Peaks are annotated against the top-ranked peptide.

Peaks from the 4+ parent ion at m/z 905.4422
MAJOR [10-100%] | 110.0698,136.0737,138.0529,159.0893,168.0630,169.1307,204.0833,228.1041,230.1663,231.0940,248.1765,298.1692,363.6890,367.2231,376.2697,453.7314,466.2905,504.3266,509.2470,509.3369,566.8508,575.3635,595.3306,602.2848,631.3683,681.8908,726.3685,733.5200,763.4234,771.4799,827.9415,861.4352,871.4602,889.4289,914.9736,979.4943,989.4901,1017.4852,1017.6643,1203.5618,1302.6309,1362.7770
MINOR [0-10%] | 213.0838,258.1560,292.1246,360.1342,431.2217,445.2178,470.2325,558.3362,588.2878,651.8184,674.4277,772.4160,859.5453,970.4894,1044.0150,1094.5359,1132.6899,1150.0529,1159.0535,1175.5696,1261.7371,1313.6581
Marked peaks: b6 1017.4852, immonium W 159.0893, b4 726.3685, y5^2+ 509.3369, b5 889.4289, b3 595.3306, whole tag 230.1663, y1 376.2697, immonium Y 136.0737, y9^2+ 763.4234, b6^2+ 509.2470, b7^2+ 602.2848, y12^2+ 914.9736, y8^2+ 681.8908, y13^2+ 979.4943, y11^2+ 871.4602, y5 1017.6643, b7 1203.5618, immonium H 110.0698, b2 466.2905, y10^2+ 827.9415, b4^2+ 363.6890, y8 1362.7770, b1 367.2231, a5 861.4352, y2 733.5200, y7^2+ 631.3683, b3^2+ 298.1692, y6^2+ 566.8508, a6 989.4901, internal-ET 231.0940, b8 1302.6309, a7 1175.5696, internal-ET-18 213.0838, y15^2+ 1094.5359, b5^2+ 445.2178, y16^2+ 1159.0535, y14^2+ 1044.0150, y7 1261.7371, y6 1132.6899, internal-YQ 292.1246, b8^2+ 651.8184, internal-ETE 360.1342, y13-18^2+ 970.4894, y6-17^2+ 558.3362, y16-18^2+ 1150.0529
Peptide: [TMT6plex]-HVEMYQWVETEESSEYTEDGQVK[TMT6plex]K[TMT6plex]
How sure: almost certain
Elemental formula: C151[13C]12H247N34[15N]3O53S
Mass error: -11.2 ppm
Intensity explained: 79%
Cleavages seen: 21 of 23
Protein match: Transmembrane protein 43 (Tmem43, Q9DBS1)
Position in protein: 118-141
Organism: Mus musculus

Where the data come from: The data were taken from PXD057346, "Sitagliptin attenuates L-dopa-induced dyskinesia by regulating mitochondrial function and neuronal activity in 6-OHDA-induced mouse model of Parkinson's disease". Origin (species): Mus musculus. Sample details: run type: fraction series; material: striatum; mixed conditions: vehicle + L-dopa and sitagliptin + L-dopa; fraction: fraction 09. Proteins were subjected to digestion with trypsin. Instrument: Orbitrap Exploris 240, HCD.